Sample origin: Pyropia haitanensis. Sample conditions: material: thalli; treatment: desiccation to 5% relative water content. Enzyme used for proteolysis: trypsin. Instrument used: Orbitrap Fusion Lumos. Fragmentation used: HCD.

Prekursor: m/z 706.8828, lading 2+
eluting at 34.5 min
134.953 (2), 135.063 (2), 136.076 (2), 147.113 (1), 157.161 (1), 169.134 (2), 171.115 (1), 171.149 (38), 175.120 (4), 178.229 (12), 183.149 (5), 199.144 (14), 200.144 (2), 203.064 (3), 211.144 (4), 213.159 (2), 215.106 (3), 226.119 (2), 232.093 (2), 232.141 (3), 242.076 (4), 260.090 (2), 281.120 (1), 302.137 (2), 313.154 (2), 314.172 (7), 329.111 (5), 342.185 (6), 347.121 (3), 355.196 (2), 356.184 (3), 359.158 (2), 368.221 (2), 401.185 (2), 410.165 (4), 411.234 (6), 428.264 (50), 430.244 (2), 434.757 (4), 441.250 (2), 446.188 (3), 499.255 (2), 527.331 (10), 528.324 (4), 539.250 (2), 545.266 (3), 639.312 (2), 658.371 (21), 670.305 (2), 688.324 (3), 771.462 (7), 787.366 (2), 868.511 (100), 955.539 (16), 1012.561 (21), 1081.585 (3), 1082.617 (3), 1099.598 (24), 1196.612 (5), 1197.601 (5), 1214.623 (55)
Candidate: VVDSGSPIMVPVGR (confident)
Mods: none
Theoretical neutral mass: 1411.7493 Da
Precursor error: +1.2 ppm
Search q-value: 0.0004
Observed mass: 1411.751 Da
Residues whose order the peaks leave open: P11-V12
Peak annotations:
mz,ion
171.149,a2
175.120,y1
183.149,int. PI-CO
199.144,b2
203.064,int. DS
211.144,int. PI
232.093,int. SGS
232.141,y2
242.076,int. DSG-H2O
260.090,int. DSG
302.137,int. VDS
314.172,b3
342.185,int. PIM
347.121,int. DSGS
355.196,int. GSPI
359.158,int. VDSG
411.234,y4-NH3
428.264,y4
434.757,y8++
527.331,y5
658.371,y6
771.462,y7
868.511,y8
955.539,y9
1012.561,y10
1081.585,y11-H2O
1099.598,y11
1196.612,y12-H2O
1197.601,y12-NH3
1214.623,y12